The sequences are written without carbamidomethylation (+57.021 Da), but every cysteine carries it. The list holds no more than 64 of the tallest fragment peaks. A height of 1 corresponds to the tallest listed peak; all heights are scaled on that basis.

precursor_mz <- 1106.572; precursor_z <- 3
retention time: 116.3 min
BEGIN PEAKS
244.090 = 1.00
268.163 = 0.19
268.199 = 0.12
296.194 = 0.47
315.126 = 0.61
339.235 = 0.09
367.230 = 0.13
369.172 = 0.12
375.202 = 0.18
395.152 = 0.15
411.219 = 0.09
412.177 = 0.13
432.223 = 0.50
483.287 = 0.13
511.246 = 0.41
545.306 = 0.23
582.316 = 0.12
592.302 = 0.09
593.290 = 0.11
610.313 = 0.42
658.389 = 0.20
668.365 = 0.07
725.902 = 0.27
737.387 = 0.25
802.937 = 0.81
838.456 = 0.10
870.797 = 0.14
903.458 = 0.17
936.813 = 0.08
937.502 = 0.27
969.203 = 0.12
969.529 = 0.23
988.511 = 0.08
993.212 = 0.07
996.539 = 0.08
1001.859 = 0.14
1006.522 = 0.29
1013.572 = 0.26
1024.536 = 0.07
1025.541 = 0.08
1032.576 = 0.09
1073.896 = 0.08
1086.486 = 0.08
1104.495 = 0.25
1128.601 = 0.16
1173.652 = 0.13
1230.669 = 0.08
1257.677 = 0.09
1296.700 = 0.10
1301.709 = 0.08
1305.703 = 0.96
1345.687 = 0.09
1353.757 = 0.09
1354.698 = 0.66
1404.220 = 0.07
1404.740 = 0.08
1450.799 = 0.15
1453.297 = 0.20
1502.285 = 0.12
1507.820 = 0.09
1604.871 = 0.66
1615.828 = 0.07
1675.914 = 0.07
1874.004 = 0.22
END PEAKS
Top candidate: DQAPVVPGSLKGQS(ph)PTAPGPPKDQGAVLLGPMK, 85%; DQAPVVPGS(ph)LKGQSPTAPGPPKDQGAVLLGPMK, 15%
The peaks do not settle the modification site.
Chemical formula: C143H238N39O47PS; Theoretical neutral mass: 3316.6891 Da; Intensity explained: 78%; Bond coverage: 17 of 32; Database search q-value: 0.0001; Organism: Rattus norvegicus; Measured neutral mass: 3316.694 Da
Matched peaks, assuming the first: b2 = 244.09; internal-APV = 268.16; internal-PVV = 296.19; b3 = 315.13; internal-APVV = 367.23; y3 = 375.20; b4-NH3 = 395.15; b4 = 412.18; y4 = 432.22; internal-PGSLK = 483.29; b5 = 511.25; y5 = 545.31; a6 = 582.32; b6-H2O = 592.30; b6-NH3 = 593.29; b6 = 610.31; y6 = 658.39; y13-H2O++ = 668.37; y14++ = 725.90; y16++ = 802.94; y17++ = 838.46; y19++ = 937.50; y10-NH3 = 996.54; y30+++ = 1001.86; y10 = 1013.57; parent-H3PO4+++ = 1073.90; y11 = 1128.60; y27-H3PO4++ = 1305.70; y27-H2O++ = 1345.69; y13 = 1353.76; y27++ = 1354.70; y28++ = 1404.22; y14 = 1450.80; y30-H3PO4++ = 1453.30; y30++ = 1502.29; y15 = 1507.82; y16 = 1604.87; b17-H3PO4 = 1615.83; y17 = 1675.91; y19 = 1874.00

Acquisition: Organisms in this study: Macaca mulatta and Rattus norvegicus. Proteolysis: trypsin. Instrument of acquisition: Q Exactive.